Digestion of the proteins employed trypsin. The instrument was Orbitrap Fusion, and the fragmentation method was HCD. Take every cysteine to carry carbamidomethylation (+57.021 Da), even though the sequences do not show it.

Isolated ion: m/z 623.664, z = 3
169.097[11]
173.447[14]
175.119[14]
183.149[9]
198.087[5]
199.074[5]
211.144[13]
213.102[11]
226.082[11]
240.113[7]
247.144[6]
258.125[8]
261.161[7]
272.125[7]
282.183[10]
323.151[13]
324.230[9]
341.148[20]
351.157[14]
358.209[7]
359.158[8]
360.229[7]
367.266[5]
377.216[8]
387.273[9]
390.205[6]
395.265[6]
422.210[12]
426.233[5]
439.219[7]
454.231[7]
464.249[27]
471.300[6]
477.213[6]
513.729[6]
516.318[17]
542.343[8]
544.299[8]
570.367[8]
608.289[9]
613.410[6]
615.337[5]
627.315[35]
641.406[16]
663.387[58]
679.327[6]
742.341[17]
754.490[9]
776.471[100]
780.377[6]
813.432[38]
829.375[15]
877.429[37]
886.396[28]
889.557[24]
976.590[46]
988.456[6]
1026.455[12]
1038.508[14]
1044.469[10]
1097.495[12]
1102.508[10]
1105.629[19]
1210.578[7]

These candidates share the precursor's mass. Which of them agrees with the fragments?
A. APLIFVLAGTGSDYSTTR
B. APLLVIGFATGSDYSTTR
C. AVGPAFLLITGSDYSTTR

A; APLIFVLAGTGSDYSTTR.

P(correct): 99%
Fragment assignments: 169.097 b2+, 175.119 y1+, 282.183 b3+, 324.230 internal-PLI, 360.229 internal-IFV, 377.216 y3+, 395.265 b4+, 464.249 y4+, 471.300 internal-PLIF, 513.729 y10-H2O++, 542.343 b5+, 570.367 internal-PLIFV, 613.410 a6+, 627.315 y5+, 641.406 b6+, 742.341 y6+, 754.490 b7+, 829.375 y7+, 886.396 y8+, 1026.455 y10-H2O+, 1044.469 y10+, 1097.495 y11-H2O+, 1210.578 y12-H2O+
Likely interfering peptide: AAESILFEIVR, 2+, precursor 624.35. Ions: 272.125 b3+, 359.158 b4+, 387.273 y3+, 516.318 y4+, 663.387 y5+, 776.471 y6+, 889.557 y7+, 976.590 y8+, 1105.629 y9+